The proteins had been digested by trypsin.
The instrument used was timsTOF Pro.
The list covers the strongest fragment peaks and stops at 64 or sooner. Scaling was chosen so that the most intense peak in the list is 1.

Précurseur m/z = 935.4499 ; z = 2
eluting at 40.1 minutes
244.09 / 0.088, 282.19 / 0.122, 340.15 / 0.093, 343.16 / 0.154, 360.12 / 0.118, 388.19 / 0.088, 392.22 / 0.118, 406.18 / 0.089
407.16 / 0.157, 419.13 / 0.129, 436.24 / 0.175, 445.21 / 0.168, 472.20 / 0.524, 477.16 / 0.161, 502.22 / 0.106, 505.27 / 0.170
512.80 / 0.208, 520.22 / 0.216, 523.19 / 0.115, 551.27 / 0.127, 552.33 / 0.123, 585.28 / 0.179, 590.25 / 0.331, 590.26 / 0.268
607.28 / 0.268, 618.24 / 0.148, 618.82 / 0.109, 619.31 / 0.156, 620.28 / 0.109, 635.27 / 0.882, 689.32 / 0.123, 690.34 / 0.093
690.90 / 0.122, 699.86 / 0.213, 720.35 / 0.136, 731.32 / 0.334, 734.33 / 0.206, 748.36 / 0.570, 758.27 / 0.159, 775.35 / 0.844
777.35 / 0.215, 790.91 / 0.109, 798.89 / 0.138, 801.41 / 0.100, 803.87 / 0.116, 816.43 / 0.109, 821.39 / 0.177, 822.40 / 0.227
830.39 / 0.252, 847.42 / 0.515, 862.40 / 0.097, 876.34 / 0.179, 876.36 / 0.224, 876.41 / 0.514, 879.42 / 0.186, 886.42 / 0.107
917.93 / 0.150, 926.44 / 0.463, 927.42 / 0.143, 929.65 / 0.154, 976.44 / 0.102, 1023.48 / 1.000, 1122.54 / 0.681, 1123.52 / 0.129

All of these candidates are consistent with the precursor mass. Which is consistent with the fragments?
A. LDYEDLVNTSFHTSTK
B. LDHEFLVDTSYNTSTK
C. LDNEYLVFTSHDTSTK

Answer: C
The b and y ion matches total 3 for A, 3 for B and 14 for C.

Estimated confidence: 99%
Assigned peaks: y4 = 436.24, y5 +D = 551.27, y7 +SH = 775.35, y8 +T = 876.41, y9 +F = 1023.48, y10 +V = 1122.54, y12++ +YL = 699.86, y14++ +NE = 821.39, b3 +LDN = 343.16, b4 +E = 472.20, b5 +Y = 635.27, b6 +L = 748.36, b7 +V = 847.42, b15++ = 862.40, b5-NH3 = 618.24, b6-NH3 = 731.32, b7-NH3 = 830.39, a5 = 607.28, precursor-H2O++ = 926.44, internal NE = 244.09, internal EYLV = 505.27